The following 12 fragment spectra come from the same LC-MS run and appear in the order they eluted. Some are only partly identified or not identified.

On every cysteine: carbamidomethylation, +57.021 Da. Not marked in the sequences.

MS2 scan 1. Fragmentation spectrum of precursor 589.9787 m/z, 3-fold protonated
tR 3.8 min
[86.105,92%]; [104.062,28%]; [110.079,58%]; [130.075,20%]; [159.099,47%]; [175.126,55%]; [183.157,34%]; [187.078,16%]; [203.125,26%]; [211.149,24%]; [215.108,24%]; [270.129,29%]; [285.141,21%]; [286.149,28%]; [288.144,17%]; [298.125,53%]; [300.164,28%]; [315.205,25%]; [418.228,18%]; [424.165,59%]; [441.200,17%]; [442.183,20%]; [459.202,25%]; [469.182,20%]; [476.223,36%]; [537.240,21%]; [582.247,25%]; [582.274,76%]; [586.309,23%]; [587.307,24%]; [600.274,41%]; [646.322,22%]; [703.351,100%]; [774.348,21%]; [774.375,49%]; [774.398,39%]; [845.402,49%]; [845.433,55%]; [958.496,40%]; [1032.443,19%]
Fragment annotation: 175.126 [y1] | 476.223 [y3] | 646.322 [y5] | 703.351 [y6] | 774.398 [y7] | 845.433 [y8] | 958.496 [y9] | 600.274 [b5] | 459.202 [y3-NH3] | 286.149 [y4-H2O 2+] | 298.125 [b2-H2O] | 469.182 [b4-H2O] | 582.274 [b5-H2O] | 288.144 [a2]
Candidate peptides:
1. EWGNIPIIAAGGIWDR 0.99
Mods: none
Error: +2.2 ppm
Residues whose order the peaks leave open: E1-I5, P6-I7, G12-I13, W14-D15

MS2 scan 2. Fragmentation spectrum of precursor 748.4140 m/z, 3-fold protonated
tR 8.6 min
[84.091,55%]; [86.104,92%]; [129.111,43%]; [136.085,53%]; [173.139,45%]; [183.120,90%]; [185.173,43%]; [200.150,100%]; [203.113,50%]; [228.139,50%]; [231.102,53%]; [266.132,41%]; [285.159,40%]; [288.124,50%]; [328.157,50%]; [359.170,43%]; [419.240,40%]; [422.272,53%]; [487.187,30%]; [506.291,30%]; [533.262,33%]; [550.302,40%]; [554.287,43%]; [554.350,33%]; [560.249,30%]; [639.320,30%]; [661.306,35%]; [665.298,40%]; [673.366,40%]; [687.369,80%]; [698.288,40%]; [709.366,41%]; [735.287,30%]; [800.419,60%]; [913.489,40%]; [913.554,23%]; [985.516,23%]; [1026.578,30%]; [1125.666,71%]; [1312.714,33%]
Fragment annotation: 550.302 [y5] | 687.369 [y6] | 800.419 [y7] | 913.554 [y8] | 1026.578 [y9] | 1125.666 [y10] | 228.139 [b2] | 203.113 [y4-NH3 2+] | 533.262 [y5-NH3] | 422.272 [b4-H2O] | 709.366 [b7-H2O] | 985.516 [b9-H2O] | 1312.714 [b12-H2O] | 288.124 [int TEG]
Candidate peptides:
1. QVIVTEGYLDVILLHQAGFK 0.90
Mods: none
Error: -7.1 ppm
Source protein: DNA primase (dnaG, P56064)
Residues: 247-266
Residues whose order the peaks leave open: Q1-V2, I3-D10, Q16-K20

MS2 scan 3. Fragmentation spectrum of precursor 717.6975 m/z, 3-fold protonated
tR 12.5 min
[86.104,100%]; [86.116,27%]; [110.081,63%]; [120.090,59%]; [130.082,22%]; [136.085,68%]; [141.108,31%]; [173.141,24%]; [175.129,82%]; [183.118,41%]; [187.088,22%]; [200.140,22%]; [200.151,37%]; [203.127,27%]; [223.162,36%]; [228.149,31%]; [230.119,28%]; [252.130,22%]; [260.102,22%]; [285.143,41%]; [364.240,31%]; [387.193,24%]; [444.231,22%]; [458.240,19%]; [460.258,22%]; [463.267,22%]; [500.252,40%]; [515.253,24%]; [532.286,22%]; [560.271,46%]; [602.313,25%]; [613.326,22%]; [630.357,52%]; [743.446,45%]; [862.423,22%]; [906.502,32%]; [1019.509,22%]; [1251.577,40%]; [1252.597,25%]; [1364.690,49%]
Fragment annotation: 460.258 [y4] | 630.357 [y6] | 743.446 [y7] | 906.502 [y8] | 1251.577 [y11] | 1364.690 [y12] | 515.253 [b9 2+] | 613.326 [y6-NH3] | 200.140 [a2] | 1252.597 [y11 M+1]
Candidate peptides:
1. NIAGFFHLETDYIGLGIDR 0.90
Mods: none
Error: -4.2 ppm
Source protein: Type III pantothenate kinase (coaX, Q9ZKY6)
Residues: 70-88
Residues whose order the peaks leave open: N1-H7, T10-D11, G14-L15, G16-R19

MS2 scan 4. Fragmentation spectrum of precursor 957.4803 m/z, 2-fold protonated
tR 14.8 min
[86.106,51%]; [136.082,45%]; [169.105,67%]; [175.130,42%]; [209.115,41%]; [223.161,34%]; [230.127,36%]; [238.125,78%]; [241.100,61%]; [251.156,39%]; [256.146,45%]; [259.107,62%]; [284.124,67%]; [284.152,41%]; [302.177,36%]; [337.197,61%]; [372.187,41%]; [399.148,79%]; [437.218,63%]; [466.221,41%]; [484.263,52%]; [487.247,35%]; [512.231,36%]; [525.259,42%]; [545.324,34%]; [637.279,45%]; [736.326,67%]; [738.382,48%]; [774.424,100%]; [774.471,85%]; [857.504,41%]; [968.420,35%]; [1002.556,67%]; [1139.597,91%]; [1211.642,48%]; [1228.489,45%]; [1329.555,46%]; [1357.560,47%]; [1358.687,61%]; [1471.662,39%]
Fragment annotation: 637.279 [b5] | 736.326 [b6] | 1357.560 [b11] | 968.420 [b8-H2O]
Candidate peptides:
1. DRSDYVYSIEELIALK 0.60

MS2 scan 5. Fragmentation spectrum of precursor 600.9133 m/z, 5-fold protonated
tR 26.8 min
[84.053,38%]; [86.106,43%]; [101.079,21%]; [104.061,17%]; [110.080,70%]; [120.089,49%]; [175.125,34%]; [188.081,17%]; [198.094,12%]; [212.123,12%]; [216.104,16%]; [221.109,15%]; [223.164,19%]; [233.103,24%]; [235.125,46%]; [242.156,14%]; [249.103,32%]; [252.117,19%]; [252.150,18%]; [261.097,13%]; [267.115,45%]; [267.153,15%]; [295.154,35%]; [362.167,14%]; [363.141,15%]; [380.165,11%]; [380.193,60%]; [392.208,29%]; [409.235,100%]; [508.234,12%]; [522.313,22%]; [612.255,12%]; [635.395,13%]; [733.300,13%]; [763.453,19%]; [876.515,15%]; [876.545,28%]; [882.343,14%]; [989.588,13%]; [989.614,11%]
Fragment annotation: 175.125 [y1] | 409.235 [y3] | 522.313 [y4] | 635.395 [y5] | 763.453 [y6] | 876.545 [y7] | 989.614 [y8] | 261.097 [b2] | 882.343 [b7] | 295.154 [y2-NH3] | 392.208 [y3-NH3] | 233.103 [a2] | 380.165 [int QNH] | 380.193 [int IEH]
Candidate peptides:
1. MEQNHQNLQSQFFIEHILQILPHR 0.90
Mods: none
Error: +3.8 ppm
Source protein: 3-hydroxyacyl-[acyl-carrier-protein] dehydratase FabZ (fabZ, A0A0J8JTU1)
Residues: 1-24
Residues whose order the peaks leave open: M1-E2, Q3-N7, L8-H16, P22-H23

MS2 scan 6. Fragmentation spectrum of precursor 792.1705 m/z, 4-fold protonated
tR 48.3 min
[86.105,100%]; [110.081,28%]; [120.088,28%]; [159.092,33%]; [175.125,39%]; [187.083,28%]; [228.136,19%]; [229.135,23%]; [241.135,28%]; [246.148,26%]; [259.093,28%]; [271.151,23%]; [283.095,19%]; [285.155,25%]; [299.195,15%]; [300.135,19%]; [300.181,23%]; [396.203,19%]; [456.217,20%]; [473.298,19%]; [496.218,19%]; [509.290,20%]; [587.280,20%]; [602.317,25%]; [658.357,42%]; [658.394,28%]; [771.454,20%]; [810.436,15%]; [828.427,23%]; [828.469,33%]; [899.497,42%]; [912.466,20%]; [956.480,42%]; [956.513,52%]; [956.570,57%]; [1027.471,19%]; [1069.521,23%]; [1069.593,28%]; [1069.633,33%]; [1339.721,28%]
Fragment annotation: 175.125 [y1] | 246.148 [y2] | 473.298 [y4] | 658.357 [y6] | 771.454 [y7] | 828.469 [y8] | 899.497 [y9] | 956.513 [y10] | 1069.593 [y11] | 1339.721 [y14] | 229.135 [y2-NH3] | 396.203 [b4-H2O] | 228.136 [int GLG] | 285.155 [int LGN]
Candidate peptides:
1. DALNASSLEPSDVDSVILGNVLGAGLGQNIAR 0.85
Mods: none
Error: +6.8 ppm
Source protein: Acetyl CoA acetyltransferase (BCM300_00725, A0A238GUZ9)
Residues: 36-67
Residues whose order the peaks leave open: D1-L18, G19-V21, G27-Q28, N29-I30

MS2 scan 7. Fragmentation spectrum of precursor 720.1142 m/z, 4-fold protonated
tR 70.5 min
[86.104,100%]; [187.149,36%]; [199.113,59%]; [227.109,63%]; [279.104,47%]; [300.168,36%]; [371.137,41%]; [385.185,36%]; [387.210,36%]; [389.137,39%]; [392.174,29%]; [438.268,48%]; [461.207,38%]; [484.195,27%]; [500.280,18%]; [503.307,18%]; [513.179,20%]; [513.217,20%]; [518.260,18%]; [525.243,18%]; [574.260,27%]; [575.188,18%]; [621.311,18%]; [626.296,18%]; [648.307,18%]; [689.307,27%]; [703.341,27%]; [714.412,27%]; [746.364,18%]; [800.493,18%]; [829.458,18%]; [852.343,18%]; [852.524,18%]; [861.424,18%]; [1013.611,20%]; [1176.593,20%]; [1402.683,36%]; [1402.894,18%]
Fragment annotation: 438.268 [y3] | 714.412 [y5] | 829.458 [y6] | 1176.593 [y9] | 1402.683 [y11] | 389.137 [b4] | 484.195 [b5-H2O]
Candidate peptides:
1. DGDTILVGGFGLCGIPEYAIDYIYKK 0.60

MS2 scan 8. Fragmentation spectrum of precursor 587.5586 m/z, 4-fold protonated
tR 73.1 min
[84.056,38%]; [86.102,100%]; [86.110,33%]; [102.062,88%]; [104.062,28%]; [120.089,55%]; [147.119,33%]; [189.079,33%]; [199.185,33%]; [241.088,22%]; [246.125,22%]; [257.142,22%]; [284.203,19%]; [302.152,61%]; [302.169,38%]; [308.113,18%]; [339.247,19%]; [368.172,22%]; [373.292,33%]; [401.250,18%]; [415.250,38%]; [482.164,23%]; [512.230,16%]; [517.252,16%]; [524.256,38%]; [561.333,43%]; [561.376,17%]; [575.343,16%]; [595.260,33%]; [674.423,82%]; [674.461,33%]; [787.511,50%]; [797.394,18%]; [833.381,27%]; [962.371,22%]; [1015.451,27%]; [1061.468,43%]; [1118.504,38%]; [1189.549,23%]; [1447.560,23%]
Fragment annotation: 373.292 [y3] | 561.333 [y5] | 674.423 [y6] | 787.511 [y7] | 482.164 [b4] | 595.260 [b5] | 833.381 [b7] | 962.371 [b8] | 1061.468 [b9] | 1118.504 [b10] | 1189.549 [b11] | 1447.560 [b13] | 302.152 [int LGM] | 512.230 [int CITH]
Candidate peptides:
1. SSFCITHEVGAEEILLGMLLK 0.99
Mods: only the fixed ones
Error: +3.8 ppm
Residues whose order the peaks leave open: S1-C4, T6-H7, G17-M18, L19-K21

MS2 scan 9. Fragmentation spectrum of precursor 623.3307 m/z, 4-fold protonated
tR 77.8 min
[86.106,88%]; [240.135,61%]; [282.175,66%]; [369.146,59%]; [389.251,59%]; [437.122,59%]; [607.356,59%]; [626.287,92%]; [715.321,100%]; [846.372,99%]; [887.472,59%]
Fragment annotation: 389.251 [y3] | 607.356 [y5] | 715.321 [b6] | 846.372 [b7] | 887.472 [y8-H2O] | 626.287 [b5-H2O]
Candidate peptides:
1. ETYHIAMPLVTLSEQGIAFLEK 0.60

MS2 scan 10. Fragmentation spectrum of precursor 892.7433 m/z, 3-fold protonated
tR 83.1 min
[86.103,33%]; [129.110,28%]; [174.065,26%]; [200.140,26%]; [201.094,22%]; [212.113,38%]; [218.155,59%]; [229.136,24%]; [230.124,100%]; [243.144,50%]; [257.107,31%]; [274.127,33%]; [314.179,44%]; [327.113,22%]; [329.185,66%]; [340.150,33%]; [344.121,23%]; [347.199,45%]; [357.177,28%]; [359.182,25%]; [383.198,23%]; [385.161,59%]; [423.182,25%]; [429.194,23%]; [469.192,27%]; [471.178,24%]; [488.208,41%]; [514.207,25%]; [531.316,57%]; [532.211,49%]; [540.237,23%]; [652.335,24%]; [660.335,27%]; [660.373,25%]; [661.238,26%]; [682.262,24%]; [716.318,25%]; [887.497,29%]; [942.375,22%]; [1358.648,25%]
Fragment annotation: 218.155 [y2] | 347.199 [y3] | 531.316 [y5] | 660.373 [y6] | 887.497 [y8] | 1358.648 [y13] | 174.065 [b1] | 532.211 [b4] | 661.238 [b5] | 200.140 [y2-H2O] | 329.185 [y3-H2O] | 257.107 [b2-H2O] | 385.161 [b3-H2O] | 514.207 [b4-H2O] | 942.375 [b8-H2O] | 314.179 [int LEA] | 344.121 [int NGGD] | 357.177 [int LEN] | 359.182 [int LMN] | 488.208 [int TQEE]
Candidate peptides:
1. [+42.0106]-MTQEELDALMNGGDLENLEALEAK 0.90
Mods: acetylation on the N-terminus
Error: -8.4 ppm
Residues whose order the peaks leave open: T2-E4, L6-N11, G12-E16, N17-L18, A20-L21, A23-K24

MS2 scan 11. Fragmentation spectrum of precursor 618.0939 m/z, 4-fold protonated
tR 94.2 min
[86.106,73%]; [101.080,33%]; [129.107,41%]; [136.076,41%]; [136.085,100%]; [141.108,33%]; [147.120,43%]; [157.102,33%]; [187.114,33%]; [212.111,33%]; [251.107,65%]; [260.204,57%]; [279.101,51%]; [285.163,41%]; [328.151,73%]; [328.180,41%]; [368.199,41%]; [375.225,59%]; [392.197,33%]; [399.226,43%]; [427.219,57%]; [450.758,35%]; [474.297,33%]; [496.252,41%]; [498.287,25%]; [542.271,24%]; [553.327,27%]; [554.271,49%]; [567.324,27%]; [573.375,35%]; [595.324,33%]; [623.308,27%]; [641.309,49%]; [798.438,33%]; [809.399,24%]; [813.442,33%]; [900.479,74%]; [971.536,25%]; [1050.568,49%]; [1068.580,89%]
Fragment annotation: 260.204 [y2] | 375.225 [y3] | 474.297 [y4] | 573.375 [y5] | 900.479 [y8] | 450.758 [y8 2+] | 971.536 [y9] | 1068.580 [y10] | 157.102 [b2] | 285.163 [b3] | 798.438 [b8] | 1050.568 [y10-H2O] | 368.199 [b4-H2O] | 595.324 [b6-NH3] | 129.107 [a2] | 251.107 [int DY-CO] | 279.101 [int DY] | 328.151 [int PTE] | 399.226 [int LDAV] | 427.219 [int PTEV] | 641.309 [int PTEVVD] | 136.076 [imm Y]
Candidate peptides:
1. GVQTLLDAVIDYLPAPTEVVDIK 0.90
Mods: none
Error: +2.1 ppm
Source protein: Elongation factor G (fusA, P56002)
Residues: 267-289
Residues whose order the peaks leave open: G1-V2, T4-A8, V9-L13, P16-E18, I22-K23

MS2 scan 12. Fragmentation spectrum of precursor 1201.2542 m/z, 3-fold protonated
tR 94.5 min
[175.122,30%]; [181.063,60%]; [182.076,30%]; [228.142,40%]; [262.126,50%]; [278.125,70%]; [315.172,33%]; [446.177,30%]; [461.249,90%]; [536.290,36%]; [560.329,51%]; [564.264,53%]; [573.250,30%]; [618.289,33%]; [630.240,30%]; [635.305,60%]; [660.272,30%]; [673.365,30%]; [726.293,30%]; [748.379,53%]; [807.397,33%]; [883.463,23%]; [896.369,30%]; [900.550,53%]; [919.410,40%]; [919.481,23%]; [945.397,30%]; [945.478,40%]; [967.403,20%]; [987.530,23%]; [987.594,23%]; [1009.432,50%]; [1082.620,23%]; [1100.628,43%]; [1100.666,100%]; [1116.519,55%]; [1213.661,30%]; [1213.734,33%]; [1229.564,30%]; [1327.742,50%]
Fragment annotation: 175.122 [y1] | 461.249 [y5] | 560.329 [y6] | 900.550 [y9] | 987.530 [y10] | 1100.628 [y11] | 1213.734 [y12] | 1327.742 [y13] | 896.369 [b8] | 1009.432 [b9] | 315.172 [y3-H2O] | 1082.620 [y11-H2O] | 1116.519 [b11-CH4SO]
Candidate peptides:
1. NM[+15.9949]PQNSHAIGNIIGGFMQANYNILSNLIVGAGTR 0.85
Mods: oxidation on M2
Error: -14.5 ppm
Source protein: TonB-dependent receptor (B0X41_01930, A0AB36KEU0)
Residues: 533-566
Residues whose order the peaks leave open: N1-A8, G10-Y21, N26-I28, G30-T33

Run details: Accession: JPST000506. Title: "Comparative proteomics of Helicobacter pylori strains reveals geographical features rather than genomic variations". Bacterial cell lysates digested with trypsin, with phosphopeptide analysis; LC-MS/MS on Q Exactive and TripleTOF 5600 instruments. Experimental condition: organism: Helicobacter pylori. Enzymatic digestion was performed using trypsin.